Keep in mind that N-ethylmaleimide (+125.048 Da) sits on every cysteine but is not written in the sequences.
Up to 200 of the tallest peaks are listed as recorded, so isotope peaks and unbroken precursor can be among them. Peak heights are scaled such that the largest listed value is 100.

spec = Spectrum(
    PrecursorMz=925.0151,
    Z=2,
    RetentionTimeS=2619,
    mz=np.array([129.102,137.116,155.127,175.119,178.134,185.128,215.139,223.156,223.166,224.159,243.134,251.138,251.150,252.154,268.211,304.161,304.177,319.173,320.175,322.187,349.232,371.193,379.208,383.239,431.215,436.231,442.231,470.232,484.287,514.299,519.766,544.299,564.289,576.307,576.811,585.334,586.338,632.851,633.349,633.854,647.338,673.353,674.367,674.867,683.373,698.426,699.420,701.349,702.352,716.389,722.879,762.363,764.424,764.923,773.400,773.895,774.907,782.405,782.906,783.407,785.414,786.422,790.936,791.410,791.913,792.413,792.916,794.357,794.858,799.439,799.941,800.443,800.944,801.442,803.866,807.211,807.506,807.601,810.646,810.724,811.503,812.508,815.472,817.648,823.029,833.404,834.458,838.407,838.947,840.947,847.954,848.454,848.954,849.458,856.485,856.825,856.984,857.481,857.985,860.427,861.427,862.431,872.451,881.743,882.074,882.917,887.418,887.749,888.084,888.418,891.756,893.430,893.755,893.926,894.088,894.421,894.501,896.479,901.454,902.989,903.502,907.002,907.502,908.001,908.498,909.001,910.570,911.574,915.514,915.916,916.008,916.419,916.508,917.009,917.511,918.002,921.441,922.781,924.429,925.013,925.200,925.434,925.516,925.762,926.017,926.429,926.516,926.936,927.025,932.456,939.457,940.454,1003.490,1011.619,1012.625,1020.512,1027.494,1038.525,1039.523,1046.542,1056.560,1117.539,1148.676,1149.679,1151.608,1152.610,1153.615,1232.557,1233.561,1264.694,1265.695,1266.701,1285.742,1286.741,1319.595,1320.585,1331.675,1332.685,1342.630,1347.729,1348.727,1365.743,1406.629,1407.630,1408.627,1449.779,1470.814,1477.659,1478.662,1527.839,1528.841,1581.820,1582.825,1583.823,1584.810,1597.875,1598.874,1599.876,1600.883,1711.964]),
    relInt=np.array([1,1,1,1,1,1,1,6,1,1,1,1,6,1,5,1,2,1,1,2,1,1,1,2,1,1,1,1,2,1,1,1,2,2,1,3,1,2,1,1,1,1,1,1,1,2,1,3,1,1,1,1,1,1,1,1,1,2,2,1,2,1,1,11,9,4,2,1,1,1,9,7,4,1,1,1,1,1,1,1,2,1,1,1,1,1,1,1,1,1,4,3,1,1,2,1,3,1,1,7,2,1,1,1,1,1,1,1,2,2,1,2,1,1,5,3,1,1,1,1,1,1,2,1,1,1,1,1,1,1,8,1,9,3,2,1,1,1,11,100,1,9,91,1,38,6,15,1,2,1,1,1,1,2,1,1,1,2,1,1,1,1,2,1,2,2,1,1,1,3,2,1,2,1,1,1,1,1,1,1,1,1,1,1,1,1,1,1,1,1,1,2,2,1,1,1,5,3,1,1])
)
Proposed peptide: HIAGGQHHTVILTTDLK(+8) [99%]
Modified residues: a heavy SILAC label on K17; Chemical formula: C75[13C]6H133N23[15N]2O24; Share of listed intensity explained: 80%; Bonds covered: 16 of 16; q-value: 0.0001; Protein match: Regulator of chromosome condensation (Rcc1, P25171); Position in protein: 297-313; Precursor neutral mass: 1848.016 Da; Order not fixed by the main ion series: none
Fragment assignments:
137.116  y1-H2O
155.127  y1
185.128  internal IA
215.139  internal LT
223.156  a2
224.159  a2 isotope
251.150  b2
252.154  b2 isotope
268.211  y2
304.177  b3-H2O
322.187  b3
379.208  b4
383.239  y3
431.215  internal LTTD
436.231  b5
470.232  b9^2
484.287  y4
519.766  b10^2
564.289  b6
576.307  b11^2
576.811  b11^2 isotope
585.334  y5
586.338  y5 isotope
632.851  b12^2
633.349  b12^2 isotope
633.854  b12^2 2nd isotope
673.353  a7
674.367  b13-H2O^2
674.867  b13-H2O^2 isotope
683.373  b13^2
701.349  b7
702.352  b7 isotope
764.424  y14^2
764.923  y14^2 isotope
782.405  b15-H2O^2
782.906  b15-H2O^2 isotope
783.407  b15-H2O^2 2nd isotope
790.936  y15-H2O^2
791.410  b15^2
791.913  b15^2 isotope
792.413  b15^2 2nd isotope
792.916  b15^2 3rd isotope
799.941  y15^2
800.443  y15^2 isotope
800.944  y15^2 2nd isotope
801.442  y15^2 3rd isotope
811.503  y7
812.508  y7 isotope
838.407  b8
838.947  b16-H2O^2
847.954  b16^2
848.454  b16^2 isotope
848.954  b16^2 2nd isotope
849.458  b16^2 3rd isotope
856.485  y16^2
856.984  y16^2 isotope
857.481  y16^2 2nd isotope
857.985  y16^2 3rd isotope
910.570  y8
911.574  y8 isotope
916.008  precursor-H2O^2
916.508  precursor-H2O^2 isotope
917.009  precursor-H2O^2 2nd isotope
917.511  precursor-H2O^2 3rd isotope
921.441  b9-H2O
925.013  precursor^2
925.516  precursor^2 isotope
926.017  precursor^2 2nd isotope
926.516  precursor^2 3rd isotope
939.457  b9
940.454  b9 isotope
1011.619  y9
1012.625  y9 isotope
1020.512  b10-H2O
1038.525  b10
1039.523  b10 isotope
1148.676  y10
1149.679  y10 isotope
1151.608  b11
1152.610  b11 isotope
1153.615  b11 2nd isotope
1264.694  b12
1265.695  b12 isotope
1266.701  b12 2nd isotope
1285.742  y11
1286.741  y11 isotope
1347.729  b13-H2O
1348.727  b13-H2O isotope
1365.743  b13
1470.814  y13
1527.839  y14
1528.841  y14 isotope
1581.820  b15
1582.825  b15 isotope
1583.823  b15 2nd isotope
1598.874  y15
1599.876  y15 isotope
1600.883  y15 2nd isotope
1711.964  y16

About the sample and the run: The biological source of the sample is Drosophila melanogaster. Digestion of the proteins employed trypsin. Mass spectrometer: Q Exactive Plus. Fragmentation method: HCD.